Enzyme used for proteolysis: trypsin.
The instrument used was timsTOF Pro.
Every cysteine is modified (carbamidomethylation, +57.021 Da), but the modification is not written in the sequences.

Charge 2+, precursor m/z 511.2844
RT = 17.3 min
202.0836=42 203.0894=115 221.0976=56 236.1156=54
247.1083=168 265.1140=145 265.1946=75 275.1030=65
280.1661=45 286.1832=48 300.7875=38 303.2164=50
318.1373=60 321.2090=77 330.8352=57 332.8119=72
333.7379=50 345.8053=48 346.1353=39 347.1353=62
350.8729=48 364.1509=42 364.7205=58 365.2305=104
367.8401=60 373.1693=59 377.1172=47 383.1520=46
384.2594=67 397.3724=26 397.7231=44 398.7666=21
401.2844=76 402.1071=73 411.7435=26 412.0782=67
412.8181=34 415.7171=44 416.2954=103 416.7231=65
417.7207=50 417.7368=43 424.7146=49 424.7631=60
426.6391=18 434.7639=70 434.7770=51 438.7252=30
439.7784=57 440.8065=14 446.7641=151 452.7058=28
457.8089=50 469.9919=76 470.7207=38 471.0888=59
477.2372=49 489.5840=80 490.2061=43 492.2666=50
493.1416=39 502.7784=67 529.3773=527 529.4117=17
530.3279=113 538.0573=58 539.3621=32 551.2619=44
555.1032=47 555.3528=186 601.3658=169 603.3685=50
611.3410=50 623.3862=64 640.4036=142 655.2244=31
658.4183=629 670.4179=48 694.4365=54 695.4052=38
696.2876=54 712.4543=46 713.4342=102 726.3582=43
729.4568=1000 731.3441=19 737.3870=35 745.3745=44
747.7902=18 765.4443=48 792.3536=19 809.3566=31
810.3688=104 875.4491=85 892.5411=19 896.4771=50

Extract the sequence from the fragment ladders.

Converting the precursor at m/z 511.2844 (2+) to neutral mass gives 1020.554 Da.

y series, read from the C-terminus, starting from water plus a proton (19.018):
y2 303.2164: +284.1986 = tentatively K + R, order unknown
y3 416.2954: +113.0790 = L/I
y4 529.3773: +113.0819 = L/I
y5 658.4183: +129.0410 = E
y6 729.4568: +71.0385 = A
Beyond the last y ion, up to the whole peptide (MH+): 292.10 = tentatively E + Y, order unknown

The b series is read from the N-terminus and starts from a proton (1.007):
b? 364.1509: +363.1436 = a stretch of undetermined residues
b? 875.4491: +511.2982 = a stretch of undetermined residues
From the last b ion up to MH+ less water: 128.10 = K

b 875.4491 plus y 303.2164 differs from the neutral mass plus two protons by 156.10 = R

That gives <gap 292.10>AELLRK; these steps do not settle the rest. I and L are not distinguished.

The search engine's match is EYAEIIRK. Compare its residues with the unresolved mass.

292.10: EY, 292.106 by calculation
Whole peptide: calculated 1020.560 Da, measured 1020.554.

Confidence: 99%
Peak identities: 265.1140 [a2]; 265.1946 [y4++]; 275.1030 [b2-H2O]; 286.1832 [y2-NH3]; 303.2164 [y2]; 321.2090 [y5-NH3++]; 346.1353 [b3-H2O]; 364.1509 [b3]; 365.2305 [y6++]; 416.2954 [y3]; 446.7641 [y7++]; 502.7784 [precursor-NH3++]; 529.3773 [y4]; 640.4036 [y5-H2O]; 658.4183 [y5]; 729.4568 [y6]; 875.4491 [b7]; 892.5411 [y7]